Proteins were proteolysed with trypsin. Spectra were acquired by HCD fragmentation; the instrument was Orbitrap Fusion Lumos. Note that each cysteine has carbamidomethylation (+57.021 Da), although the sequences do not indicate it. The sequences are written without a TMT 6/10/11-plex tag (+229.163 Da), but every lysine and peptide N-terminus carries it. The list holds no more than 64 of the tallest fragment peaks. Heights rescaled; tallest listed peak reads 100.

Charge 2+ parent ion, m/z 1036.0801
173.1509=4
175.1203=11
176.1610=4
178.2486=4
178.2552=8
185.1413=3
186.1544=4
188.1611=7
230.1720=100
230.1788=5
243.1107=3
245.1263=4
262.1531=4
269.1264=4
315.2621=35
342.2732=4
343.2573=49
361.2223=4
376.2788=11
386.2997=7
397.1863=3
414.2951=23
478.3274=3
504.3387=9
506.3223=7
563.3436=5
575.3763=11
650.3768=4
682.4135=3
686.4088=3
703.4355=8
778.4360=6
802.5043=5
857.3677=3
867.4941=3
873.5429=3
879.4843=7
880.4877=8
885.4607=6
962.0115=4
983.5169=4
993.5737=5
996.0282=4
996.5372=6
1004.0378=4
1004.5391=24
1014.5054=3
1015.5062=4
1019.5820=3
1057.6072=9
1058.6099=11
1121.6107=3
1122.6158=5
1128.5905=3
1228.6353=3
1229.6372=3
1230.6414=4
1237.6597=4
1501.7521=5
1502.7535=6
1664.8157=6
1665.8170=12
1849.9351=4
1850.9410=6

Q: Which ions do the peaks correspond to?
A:
- 230.17: whole tag
- 343.26: b1
- 315.26: a1
- 414.30: b2
- 376.28: y1
- 575.38: y3
- 504.34: y2
- 703.44: y4
- 386.30: a2
- 996.54: b8
- 802.50: y5
- 269.13: internal PGN
- 397.19: internal PGNQ
- 873.54: y6
- 682.41: b5
- 686.41: y4-NH3
- 867.49: b7

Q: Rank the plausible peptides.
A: LAPGNQGEW(ox)AVQAQK
Certainty: very likely, 90%
Other contenders: none found